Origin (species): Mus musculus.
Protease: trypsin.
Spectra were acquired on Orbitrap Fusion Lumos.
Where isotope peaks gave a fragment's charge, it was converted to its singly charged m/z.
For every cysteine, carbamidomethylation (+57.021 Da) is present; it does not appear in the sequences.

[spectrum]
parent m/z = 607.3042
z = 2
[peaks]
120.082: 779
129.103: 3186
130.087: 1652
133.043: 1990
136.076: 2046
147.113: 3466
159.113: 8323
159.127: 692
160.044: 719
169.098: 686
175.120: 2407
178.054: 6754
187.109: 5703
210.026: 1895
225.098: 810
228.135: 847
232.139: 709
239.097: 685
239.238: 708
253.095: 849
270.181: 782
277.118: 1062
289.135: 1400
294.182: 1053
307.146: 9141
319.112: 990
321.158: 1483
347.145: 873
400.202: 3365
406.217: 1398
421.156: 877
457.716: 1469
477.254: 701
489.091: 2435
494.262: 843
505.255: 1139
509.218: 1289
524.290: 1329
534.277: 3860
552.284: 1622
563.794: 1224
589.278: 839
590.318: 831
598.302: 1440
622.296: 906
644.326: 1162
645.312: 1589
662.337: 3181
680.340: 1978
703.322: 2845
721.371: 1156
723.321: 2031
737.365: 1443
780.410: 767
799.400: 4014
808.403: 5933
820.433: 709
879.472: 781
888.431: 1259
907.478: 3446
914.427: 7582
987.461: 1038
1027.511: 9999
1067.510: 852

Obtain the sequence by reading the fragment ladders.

The precursor ion (m/z 607.3042, charge 2+) has a neutral mass of 1212.594 Da.

y series from the C-terminal end, starting value H2O + H+ (19.018):
y1 147.113: +128.095 = K
y2 307.146: +160.033 = C(+57.02)
y3 406.217: +99.071 = V
y4 477.254: +71.037 = A
y5 534.277: +57.023 = G
y6 662.337: +128.060 = Q
y7 799.400: +137.063 = H
y8 914.427: +115.027 = D
y9 1027.511: +113.084 = L/I
Difference between MH+ and the last y ion: 186.09 = a mass that would fit W, or S + V

Take a proton (1.007) as the start and read the b series from the N-terminus:
b2 187.109: +186.102 = a mass that would fit S + V
b(n) 552.284: +365.175 = a gap that this step does not resolve
b(n) 680.340: +128.056 = Q
b(n) 737.365: +57.025 = G
b(n) 808.403: +71.038 = A
b(n) 907.478: +99.075 = V
b(n) 1067.510: +160.032 = C(+57.02)
Delta mass, final b ion to full peptide (MH+ minus water): 128.08 = K

What the steps support is [186.102]LDHQGAVCK; they leave the rest open. Each L may be isoleucine.

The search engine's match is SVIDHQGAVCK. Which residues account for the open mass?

- SV: calculated 186.100, observed 186.102
Whole peptide: calculated 1212.592 Da, measured 1212.594.

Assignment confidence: 99%
Fragment matches: 129.103 -> y1-H2O, 130.087 -> y1-NH3, 133.043 -> imm C(cam), 147.113 -> y1, 159.113 -> a2, 169.098 -> b2-H2O, 187.109 -> b2, 228.135 -> internal GAV, 253.095 -> internal DH, 289.135 -> y2-H2O, 307.146 -> y2, 400.202 -> y7 2+, 406.217 -> y3, 457.716 -> y8 2+, 477.254 -> y4, 505.255 -> y9-H2O 2+, 524.290 -> a5, 534.277 -> y5, 552.284 -> b5, 563.794 -> y10 2+, 598.302 -> parent-H2O 2+, 645.312 -> y6-NH3, 662.337 -> y6, 680.340 -> b6, 737.365 -> b7, 780.410 -> a8, 799.400 -> y7, 808.403 -> b8, 879.472 -> a9, 907.478 -> b9, 914.427 -> y8, 1027.511 -> y9, 1067.510 -> b10